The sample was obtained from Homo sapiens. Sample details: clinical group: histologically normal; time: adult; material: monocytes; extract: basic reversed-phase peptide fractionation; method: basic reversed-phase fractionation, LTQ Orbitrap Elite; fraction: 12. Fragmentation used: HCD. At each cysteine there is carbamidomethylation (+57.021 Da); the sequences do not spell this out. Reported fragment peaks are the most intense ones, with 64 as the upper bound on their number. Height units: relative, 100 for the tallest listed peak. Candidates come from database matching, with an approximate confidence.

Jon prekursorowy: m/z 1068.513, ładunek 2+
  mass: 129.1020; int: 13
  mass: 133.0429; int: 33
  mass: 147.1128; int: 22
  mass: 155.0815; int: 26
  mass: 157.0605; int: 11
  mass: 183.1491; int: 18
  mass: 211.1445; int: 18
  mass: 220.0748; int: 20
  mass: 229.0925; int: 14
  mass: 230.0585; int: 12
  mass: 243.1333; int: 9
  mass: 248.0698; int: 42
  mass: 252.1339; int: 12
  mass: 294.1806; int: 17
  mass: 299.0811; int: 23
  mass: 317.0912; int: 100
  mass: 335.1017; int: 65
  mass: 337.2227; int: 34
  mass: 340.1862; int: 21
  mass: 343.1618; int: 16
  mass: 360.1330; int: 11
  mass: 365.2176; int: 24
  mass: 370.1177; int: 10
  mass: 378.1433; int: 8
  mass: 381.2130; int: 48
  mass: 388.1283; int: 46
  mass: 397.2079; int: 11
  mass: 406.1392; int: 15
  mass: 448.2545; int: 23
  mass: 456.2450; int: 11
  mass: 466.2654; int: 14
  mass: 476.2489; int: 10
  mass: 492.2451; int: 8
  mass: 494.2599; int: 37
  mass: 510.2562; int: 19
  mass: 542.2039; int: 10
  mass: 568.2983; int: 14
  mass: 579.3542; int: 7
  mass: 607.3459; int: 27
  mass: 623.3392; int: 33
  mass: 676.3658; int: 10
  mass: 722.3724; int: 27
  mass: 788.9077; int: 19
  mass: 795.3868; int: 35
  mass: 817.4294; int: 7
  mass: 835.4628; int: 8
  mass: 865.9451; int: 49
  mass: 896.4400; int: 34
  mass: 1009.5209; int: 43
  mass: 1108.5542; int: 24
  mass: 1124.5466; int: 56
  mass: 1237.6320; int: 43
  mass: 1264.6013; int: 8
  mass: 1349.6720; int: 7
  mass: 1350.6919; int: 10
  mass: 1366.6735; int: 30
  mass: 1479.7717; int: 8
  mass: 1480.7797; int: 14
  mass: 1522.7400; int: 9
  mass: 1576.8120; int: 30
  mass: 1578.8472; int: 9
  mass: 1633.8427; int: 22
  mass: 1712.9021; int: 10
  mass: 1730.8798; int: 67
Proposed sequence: CSSAPGPLELDLTGDLESFK
Posterior probability: 99%
Modified residues: only the fixed ones
Formula: C92H146N22O34S
Explained intensity: 79%
Protein: Rho GDP-dissociation inhibitor 1 (ARHGDIA, P52565)
Position in protein: 79-98
Taxon: Homo sapiens
Precursor neutral mass: 2135.011 Da
Fragment matches: 129.1020 y(1)-H2O+, 133.0429 a(1)+, 147.1128 y(1)+, 155.0815 internal PG, 183.1491 internal PL-CO, 211.1445 internal PL, 220.0748 a(2)+, 230.0585 b(2)-H2O+, 243.1333 internal LE, 248.0698 b(2)+, 252.1339 internal PGP, 294.1806 y(2)+, 317.0912 b(3)-H2O+, 335.1017 b(3)+, 340.1862 internal PLE, 343.1618 internal SSAP, 365.2176 internal PGPL, 378.1433 a(4)+, 381.2130 y(3)+, 388.1283 b(4)-H2O+, 397.2079 internal GPLE, 406.1392 b(4)+, 492.2451 y(4)-H2O+, 494.2599 internal PGPLE, 510.2562 y(4)+, 542.2039 b(6)-H2O+, 568.2983 internal PLELD, 607.3459 internal PGPLEL, 623.3392 y(5)+, 788.9077 y(14)++, 795.3868 y(7)+, 865.9451 y(16)++, 896.4400 y(8)+, 1009.5209 y(9)+, 1124.5466 y(10)+, 1237.6320 y(11)+, 1366.6735 y(12)+, 1576.8120 y(14)+, 1633.8427 y(15)+, 1730.8798 y(16)+